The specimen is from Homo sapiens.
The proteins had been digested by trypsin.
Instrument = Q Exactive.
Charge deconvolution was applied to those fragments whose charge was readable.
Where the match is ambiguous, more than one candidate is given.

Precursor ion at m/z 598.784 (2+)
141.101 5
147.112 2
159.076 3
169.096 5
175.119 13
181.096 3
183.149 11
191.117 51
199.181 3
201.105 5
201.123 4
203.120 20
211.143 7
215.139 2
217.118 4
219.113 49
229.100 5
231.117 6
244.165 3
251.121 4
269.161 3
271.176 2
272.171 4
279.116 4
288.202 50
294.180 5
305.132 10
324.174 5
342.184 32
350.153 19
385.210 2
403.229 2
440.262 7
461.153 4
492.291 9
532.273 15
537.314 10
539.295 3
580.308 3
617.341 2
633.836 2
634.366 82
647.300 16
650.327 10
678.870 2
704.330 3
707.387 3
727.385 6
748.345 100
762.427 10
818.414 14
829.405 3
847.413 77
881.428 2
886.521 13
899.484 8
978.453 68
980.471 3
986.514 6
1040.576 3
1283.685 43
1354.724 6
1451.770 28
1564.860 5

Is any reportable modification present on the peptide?
Modifications to report: none.

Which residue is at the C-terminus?
The residue is arginine (R).

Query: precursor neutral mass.
Neutral mass = 2 × (m/z − 1.00728) = 1195.553 Da.

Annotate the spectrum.
ion	m/z
y6	748.35
y7	847.41
y8	978.45
a2	191.12
y2	288.20
b2	219.11
internal MV-CO	203.12
b3	350.15
y5	647.30
y4	532.27
y1	175.12
internal MV	231.12
b2-H2O	201.11
internal VT	201.12
internal TDED	461.15
internal FM-CO	251.12
internal FM	279.12
y7-H2O	829.41
y3	403.23
y2-NH3	271.18

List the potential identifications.
AFMVTDEDIR (confidence 99%)

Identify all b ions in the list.
b2 and b3.

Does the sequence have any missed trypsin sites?
No missed cleavages.

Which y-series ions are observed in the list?
y1, y2, y3, y4, y5, y6, y7 and y8.